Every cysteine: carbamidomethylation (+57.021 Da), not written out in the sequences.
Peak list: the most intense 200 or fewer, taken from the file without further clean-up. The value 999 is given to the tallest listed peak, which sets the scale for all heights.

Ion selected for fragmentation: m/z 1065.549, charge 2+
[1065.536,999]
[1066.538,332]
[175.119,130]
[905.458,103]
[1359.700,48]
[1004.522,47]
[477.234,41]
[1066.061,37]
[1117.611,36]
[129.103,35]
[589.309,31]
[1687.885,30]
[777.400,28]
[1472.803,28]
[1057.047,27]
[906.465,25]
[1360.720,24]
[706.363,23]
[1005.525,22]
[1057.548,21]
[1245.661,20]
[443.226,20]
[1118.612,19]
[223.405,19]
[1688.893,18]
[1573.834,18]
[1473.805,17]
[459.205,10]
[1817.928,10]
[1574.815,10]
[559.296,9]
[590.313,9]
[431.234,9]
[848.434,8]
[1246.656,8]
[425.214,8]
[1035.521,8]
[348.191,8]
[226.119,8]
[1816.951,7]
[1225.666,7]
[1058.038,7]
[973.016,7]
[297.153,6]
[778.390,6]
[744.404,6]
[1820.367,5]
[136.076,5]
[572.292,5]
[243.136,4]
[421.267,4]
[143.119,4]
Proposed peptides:
1) ANKENTLNQLVGAAFGAAGQR (prob. 90%)
PTMs: none | Share of listed intensity explained: 32% | Backbone bonds with an ion: 16 of 20 | Protein: Methylmalonate-semialdehyde/malonate-semialdehyde dehydrogenase [acylating], mitochondrial (ALDH6A1, Q02252) | Protein positions: 296-316 | Order not shown by the fragments: A1-N2, G16-A17, A18-Q20
Peak labels: 175.119 y1, 431.234 y4, 559.296 y6, 706.363 y7, 777.400 y8, 848.434 y9, 905.458 y10, 1004.522 y11, 1117.611 y12, 1245.661 y13, 1359.700 y14, 1472.803 y15, 1573.834 y16, 1687.885 y17, 1816.951 y18, 973.016 y19++, 443.226 b4, 1225.666 b11, 297.153 b3-NH3, 425.214 b4-H2O, 1057.047 precursor-NH3++, 906.465 y10 13C, 1005.525 y11 13C, 1057.548 precursor-NH3++ 13C, 1118.612 y12 13C, 1246.656 y13 13C, 1473.805 y15 13C, 1688.893 y17 13C

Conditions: Derived from Homo sapiens. Acquired with HCD fragmentation.